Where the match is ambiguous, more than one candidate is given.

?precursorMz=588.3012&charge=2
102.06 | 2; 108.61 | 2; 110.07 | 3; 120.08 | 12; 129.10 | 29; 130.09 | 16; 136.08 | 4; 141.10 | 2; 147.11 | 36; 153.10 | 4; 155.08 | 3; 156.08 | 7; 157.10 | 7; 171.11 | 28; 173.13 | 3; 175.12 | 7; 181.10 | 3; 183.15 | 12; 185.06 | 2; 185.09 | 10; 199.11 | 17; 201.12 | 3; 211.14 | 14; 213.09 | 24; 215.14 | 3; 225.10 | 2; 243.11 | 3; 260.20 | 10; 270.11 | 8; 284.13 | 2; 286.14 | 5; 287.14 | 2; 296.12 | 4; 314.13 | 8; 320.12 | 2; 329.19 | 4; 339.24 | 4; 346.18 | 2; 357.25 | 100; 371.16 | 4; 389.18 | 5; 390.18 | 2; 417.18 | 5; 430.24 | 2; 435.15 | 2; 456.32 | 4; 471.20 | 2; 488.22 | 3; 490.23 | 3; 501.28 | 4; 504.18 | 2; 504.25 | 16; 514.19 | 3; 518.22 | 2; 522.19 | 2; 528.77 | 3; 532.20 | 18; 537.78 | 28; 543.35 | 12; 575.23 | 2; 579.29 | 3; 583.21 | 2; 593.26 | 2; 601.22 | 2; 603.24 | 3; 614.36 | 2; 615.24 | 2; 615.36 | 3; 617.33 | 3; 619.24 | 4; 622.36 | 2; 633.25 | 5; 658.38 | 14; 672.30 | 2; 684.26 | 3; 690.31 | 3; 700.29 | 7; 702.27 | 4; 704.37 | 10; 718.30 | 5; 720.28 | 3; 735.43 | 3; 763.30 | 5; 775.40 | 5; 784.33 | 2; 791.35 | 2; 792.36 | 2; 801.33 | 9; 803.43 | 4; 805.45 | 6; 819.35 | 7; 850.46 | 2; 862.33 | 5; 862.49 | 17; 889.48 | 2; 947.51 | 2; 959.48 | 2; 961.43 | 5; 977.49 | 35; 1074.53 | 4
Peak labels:
immonium F 120.08
y1-H2O 129.10
y1-NH3 130.09
y1 147.11
a2 171.11
b2-H2O 181.10
int PL-CO 183.15
int PD-CO 185.09
b2 199.11
int PL 211.14
int PD 213.09
y2 260.20
int PDG 270.11
a3 286.14
b3-H2O 296.12
b3 314.13
int DGF 320.12
y3-H2O 339.24
y3 357.25
int PDGF 417.18
int DGFD 435.15
y4 456.32
a5 490.23
b5 518.22
y10-H2O++ 528.77
int PDGFD 532.20
y10++ 537.78
y5 543.35
prec-H2O++ 579.29
b6-H2O 615.24
int PDGFDS 619.24
b6 633.25
y6 658.38
b7-H2O 702.27
b7 720.28
a8 791.35
b8-H2O 801.33
y7 805.45
b8 819.35
y9-H2O 959.48
y9 977.49
Candidates:
- TPDGFDSVPLK (99%)
PTMs: none
Share of listed intensity explained: 70%
Cleavages seen: 10 of 10
Source protein: Endosome/lysosome-associated apoptosis and autophagy regulator 1 (ELAPOR1, Q6UXG2)
Species: Homo sapiens
Residues the ladder does not order: none

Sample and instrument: The sample originates from Homo sapiens. Sample details: strain: VCaP; material: prostate cancer cell line. The protease used was trypsin. Fragmentation: HCD; instrument: Q Exactive Plus.